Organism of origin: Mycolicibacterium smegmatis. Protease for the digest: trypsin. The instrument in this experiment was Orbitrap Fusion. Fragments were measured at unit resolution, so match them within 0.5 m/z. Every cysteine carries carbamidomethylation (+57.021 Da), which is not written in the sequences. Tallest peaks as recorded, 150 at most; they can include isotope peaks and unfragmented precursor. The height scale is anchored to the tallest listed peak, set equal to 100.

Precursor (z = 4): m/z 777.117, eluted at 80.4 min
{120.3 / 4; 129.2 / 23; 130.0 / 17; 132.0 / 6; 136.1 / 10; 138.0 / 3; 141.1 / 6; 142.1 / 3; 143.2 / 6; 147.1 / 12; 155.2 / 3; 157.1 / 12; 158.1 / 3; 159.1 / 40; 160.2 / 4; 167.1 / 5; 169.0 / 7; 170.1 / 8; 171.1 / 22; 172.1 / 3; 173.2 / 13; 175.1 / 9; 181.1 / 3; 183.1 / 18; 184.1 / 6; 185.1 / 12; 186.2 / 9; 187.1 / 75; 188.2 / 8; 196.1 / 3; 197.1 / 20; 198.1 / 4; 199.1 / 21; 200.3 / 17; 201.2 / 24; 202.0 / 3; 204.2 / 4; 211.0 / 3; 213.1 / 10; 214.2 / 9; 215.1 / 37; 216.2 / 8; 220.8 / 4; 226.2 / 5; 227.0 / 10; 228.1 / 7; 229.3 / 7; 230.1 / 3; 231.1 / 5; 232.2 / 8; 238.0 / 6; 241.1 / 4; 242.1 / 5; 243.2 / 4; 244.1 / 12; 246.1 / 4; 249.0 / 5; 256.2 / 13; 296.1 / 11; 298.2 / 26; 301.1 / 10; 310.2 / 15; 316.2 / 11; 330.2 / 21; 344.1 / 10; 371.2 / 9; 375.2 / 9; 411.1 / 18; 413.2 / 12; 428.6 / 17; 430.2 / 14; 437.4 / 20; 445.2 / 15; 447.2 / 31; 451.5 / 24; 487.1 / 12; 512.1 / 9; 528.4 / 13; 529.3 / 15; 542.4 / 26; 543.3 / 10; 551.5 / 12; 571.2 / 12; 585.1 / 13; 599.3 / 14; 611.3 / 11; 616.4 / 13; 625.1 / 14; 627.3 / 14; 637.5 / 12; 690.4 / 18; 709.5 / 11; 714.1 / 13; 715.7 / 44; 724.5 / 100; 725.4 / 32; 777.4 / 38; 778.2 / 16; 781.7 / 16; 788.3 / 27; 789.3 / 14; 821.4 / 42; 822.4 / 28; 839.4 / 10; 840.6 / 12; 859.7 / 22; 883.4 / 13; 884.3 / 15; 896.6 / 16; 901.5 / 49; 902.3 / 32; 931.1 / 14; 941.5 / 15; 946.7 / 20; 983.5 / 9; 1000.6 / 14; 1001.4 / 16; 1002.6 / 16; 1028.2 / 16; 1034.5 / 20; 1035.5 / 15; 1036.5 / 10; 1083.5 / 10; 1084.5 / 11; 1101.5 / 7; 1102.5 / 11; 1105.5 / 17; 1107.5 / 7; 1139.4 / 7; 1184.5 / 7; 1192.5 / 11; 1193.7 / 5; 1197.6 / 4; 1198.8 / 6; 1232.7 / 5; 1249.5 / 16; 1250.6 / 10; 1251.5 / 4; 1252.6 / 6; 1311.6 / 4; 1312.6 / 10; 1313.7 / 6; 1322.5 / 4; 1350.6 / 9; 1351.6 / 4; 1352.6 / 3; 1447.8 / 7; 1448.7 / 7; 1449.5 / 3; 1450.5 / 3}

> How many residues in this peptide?
The peptide has 28 residues.

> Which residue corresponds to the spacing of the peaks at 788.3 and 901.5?
They sit 113.2 apart, and that matches leucine or isoleucine (L/I) (residue mass 113.1).

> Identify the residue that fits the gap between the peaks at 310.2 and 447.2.
Gap of 137.0 observed, consistent with residue mass 137.1 for histidine (H).

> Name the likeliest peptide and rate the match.
WDKDADGIVTLTLDDPTGSANVMNEHYK, high, 99%

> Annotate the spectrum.
129.2: y1-18
136.1: imm Y
147.1: y1
159.1: imm W
310.2: y2
413.2: b3-17
430.2: b3
447.2: y3
451.5: b8^2+
551.5: b10^2+
599.3: b5-17
616.4: b5
690.4: y5
724.5: y13^2+
788.3: b7
789.3: b7 13C
821.4: y6
822.4: y6 13C
839.4: y15^2+
883.4: b8-18
901.5: b8
902.3: b8 13C
946.7: y17^2+
983.5: b9-17
1000.6: b9
1034.5: y8
1035.5: y8 13C
1083.5: b10-18
1084.5: b10-17 or b21-18^2+
1101.5: b10
1105.5: y9
1192.5: y10
1193.7: y10 13C
1197.6: b11-17
1249.5: y11
1250.6: y11 13C
1350.6: y12
1351.6: y12 13C
1447.8: y13
1448.7: y13 13C